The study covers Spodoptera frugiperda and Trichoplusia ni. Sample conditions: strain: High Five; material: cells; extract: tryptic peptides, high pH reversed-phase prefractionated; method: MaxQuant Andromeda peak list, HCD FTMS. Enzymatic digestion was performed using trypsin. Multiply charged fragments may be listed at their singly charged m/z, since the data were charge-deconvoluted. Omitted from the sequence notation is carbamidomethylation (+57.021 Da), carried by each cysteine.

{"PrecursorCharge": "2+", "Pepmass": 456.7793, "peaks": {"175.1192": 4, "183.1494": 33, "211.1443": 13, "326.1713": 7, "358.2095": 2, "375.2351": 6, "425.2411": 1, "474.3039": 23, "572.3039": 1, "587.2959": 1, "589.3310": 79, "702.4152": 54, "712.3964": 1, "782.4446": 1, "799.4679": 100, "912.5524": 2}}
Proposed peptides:
- IPIDVSLR - 0.99
Modified residues: none
Chemical formula: C41H73N11O12
Calculated mass: 911.5440 Da
Neutral mass: 911.544 Da
Residues whose order the peaks leave open: S6-L7
Interpreted peaks: 175.1192 is y(1), 183.1494 is a(2), 211.1443 is b(2), 326.1713 is int. PID, 358.2095 is y(3)-NH3, 375.2351 is y(3), 425.2411 is int. PIDV, 474.3039 is y(4), 572.3039 is y(5)-NH3, 589.3310 is y(5), 702.4152 is y(6), 782.4446 is y(7)-NH3, 799.4679 is y(7), 912.5524 is parent